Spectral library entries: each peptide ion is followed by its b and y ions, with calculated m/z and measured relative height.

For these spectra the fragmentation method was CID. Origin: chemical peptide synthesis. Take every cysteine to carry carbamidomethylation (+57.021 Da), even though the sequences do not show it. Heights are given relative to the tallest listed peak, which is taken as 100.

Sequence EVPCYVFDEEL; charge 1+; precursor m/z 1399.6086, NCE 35
652.282  1 = y5
748.333  7 = b6
895.402  3 = b7
1010.429  4 = b8
1139.471  21 = b9
1171.498  100 = y9
1268.514  35 = b10

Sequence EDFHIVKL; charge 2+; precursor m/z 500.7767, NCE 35
245.077  8 = b2
260.197  50 = y2
305.208  11 = y5^2
359.265  29 = y3
378.742  71 = y6^2
392.145  3 = b3
435.229  81 = b7^2
436.255  40 = y7^2
472.349  35 = y4
529.204  11 = b4
609.408  15 = y5
642.288  26 = b5
741.357  100 = b6
756.477  19 = y6
869.452  23 = b7
871.504  1 = y7

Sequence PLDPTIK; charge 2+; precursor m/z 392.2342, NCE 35
147.113  9 = y1
211.144  21 = b2
260.197  4 = y2
326.171  88 = b3
343.708  3 = y6^2
361.245  4 = y3
423.224  1 = b4
458.297  100 = y4
524.271  6 = b5
573.324  78 = y5
637.356  8 = b6
686.408  34 = y6